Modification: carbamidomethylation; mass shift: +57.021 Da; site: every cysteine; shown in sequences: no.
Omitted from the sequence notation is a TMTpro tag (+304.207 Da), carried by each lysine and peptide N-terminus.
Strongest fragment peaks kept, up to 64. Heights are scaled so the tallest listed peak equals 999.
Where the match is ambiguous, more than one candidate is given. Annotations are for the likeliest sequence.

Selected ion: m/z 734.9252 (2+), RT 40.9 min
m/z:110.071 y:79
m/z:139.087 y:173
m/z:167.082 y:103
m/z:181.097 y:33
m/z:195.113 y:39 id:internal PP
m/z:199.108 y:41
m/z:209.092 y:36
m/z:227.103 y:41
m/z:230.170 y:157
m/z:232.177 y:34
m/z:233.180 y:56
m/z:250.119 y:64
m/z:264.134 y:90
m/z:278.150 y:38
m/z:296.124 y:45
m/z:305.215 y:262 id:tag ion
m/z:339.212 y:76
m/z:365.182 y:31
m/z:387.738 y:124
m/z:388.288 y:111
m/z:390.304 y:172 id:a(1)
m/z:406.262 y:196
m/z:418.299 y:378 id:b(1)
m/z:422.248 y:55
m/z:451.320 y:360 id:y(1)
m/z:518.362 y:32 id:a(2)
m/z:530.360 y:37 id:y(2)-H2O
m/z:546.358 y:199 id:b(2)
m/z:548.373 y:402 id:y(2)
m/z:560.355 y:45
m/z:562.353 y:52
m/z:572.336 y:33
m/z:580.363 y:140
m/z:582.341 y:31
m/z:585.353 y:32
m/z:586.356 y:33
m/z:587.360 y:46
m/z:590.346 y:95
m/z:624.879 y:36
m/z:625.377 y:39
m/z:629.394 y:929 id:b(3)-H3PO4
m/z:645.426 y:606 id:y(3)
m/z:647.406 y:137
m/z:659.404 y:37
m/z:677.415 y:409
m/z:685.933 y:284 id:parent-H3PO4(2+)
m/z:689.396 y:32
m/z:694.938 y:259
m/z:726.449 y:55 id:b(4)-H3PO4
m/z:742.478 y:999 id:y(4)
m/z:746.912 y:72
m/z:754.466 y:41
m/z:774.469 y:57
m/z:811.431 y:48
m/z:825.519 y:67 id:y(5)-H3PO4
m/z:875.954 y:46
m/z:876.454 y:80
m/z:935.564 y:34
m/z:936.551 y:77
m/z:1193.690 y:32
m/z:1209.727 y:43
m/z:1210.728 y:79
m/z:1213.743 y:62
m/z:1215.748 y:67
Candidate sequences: {"IQT[Phospho]PPPK": "99%"}
Intensity explained: 56%; Bonds covered: 6 of 6; Protein: Protein PRRC2A (PRRC2A, P48634); Position in protein: 876-882; Species: Homo sapiens

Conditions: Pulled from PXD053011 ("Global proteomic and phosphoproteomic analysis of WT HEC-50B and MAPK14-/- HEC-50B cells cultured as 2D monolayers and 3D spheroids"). Sample source (organism): Homo sapiens. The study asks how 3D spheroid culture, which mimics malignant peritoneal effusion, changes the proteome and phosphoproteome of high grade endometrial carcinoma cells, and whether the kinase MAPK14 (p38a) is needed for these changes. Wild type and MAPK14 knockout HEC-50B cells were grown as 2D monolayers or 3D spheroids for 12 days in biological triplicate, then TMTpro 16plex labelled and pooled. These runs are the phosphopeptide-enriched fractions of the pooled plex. Protein digestion was performed with trypsin. MS2 spectra: HCD, acquired on Orbitrap Exploris 480.